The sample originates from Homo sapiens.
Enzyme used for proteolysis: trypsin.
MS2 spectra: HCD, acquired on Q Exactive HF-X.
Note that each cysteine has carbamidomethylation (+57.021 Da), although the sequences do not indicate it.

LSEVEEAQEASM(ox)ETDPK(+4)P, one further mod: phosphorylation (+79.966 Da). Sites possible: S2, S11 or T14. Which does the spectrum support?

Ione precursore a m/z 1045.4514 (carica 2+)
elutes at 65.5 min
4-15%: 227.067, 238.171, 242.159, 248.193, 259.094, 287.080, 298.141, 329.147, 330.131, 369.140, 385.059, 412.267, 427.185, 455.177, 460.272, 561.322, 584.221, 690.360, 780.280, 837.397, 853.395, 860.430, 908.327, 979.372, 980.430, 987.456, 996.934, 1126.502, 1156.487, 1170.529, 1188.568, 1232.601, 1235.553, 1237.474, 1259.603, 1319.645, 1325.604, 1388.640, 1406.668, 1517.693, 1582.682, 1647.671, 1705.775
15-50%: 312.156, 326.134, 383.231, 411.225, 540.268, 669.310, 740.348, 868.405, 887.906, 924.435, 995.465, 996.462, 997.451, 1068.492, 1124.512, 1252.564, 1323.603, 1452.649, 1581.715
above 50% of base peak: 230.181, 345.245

The location is S2: LS(ph)EVEEAQEASM(ox)ETDPK(+4)P. S2 accounts for y9 at 995.465, y10 at 1124.512 and y12 at 1323.603, which S11 cannot do. Checked against y9 at 995.465, y10 at 1124.512 and y12 at 1323.603: S2 fits, no fit for T14.

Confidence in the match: near certain
Fragment matches: 248.193: y2; 345.245: y3; 460.272: y4; 561.322: y5; 690.360: y6; 837.397: y7; 924.435: y8; 995.465: y9; 1124.512: y10; 1252.564: y11; 1323.603: y12; 1452.649: y13; 1581.715: y14; 230.181: y2-H2O; 860.430: y8-CH4SO; 1188.568: y11-CH4SO; 1235.553: y11-NH3; 1259.603: y12-CH4SO; 1517.693: y14-CH4SO; 312.156: b3-H3PO4; 411.225: b4-H3PO4; 540.268: b5-H3PO4; 669.310: b6-H3PO4; 740.348: b7-H3PO4; 868.405: b8-H3PO4; 997.451: b9-H3PO4; 1068.492: b10-H3PO4; 1647.671: b15-H3PO4; 996.462: p-H3PO4 2+; 259.094: EE internal; 329.147: EAQ internal; 330.131: EEA internal